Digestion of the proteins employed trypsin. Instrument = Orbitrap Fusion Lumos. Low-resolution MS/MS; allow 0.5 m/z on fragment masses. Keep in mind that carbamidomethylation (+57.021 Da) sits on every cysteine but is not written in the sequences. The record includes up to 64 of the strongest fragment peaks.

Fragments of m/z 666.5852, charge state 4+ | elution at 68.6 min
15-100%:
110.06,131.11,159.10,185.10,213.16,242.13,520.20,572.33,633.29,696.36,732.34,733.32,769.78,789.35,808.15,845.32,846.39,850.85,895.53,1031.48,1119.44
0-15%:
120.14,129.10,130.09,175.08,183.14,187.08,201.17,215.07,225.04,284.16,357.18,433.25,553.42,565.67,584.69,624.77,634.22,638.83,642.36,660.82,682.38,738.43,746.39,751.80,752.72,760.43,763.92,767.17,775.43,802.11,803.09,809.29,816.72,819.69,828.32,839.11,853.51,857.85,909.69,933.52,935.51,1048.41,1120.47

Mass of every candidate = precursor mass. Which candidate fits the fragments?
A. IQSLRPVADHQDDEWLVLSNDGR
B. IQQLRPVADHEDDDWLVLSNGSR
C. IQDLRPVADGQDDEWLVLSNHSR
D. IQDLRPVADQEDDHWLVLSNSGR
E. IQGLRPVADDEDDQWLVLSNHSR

It is D, IQDLRPVADQEDDHWLVLSNSGR. Matched b and y fragment ions: 10 for A, 13 for B, 10 for C, 18 for D and 13 for E.

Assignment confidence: 99%
Fragment annotation:
m/z 845.32: y8
m/z 850.85: y22+++
m/z 808.15: y21+++ or b14-H2O++
m/z 732.34: y7
m/z 633.29: y6
m/z 520.20: y5
m/z 769.78: y20+++
m/z 733.32: y7 iso1
m/z 110.06: Imm-H
m/z 1031.48: y9
m/z 846.39: y8 iso1
m/z 159.10: Imm-W
m/z 242.13: b2
m/z 225.04: b2-NH3
m/z 175.08: y1
m/z 433.25: y4
m/z 828.32: y14++ or y8-NH3
m/z 634.22: y6 iso1
m/z 816.72: b14++
m/z 642.36: y11++
m/z 357.18: b3
m/z 215.07: y2-NH3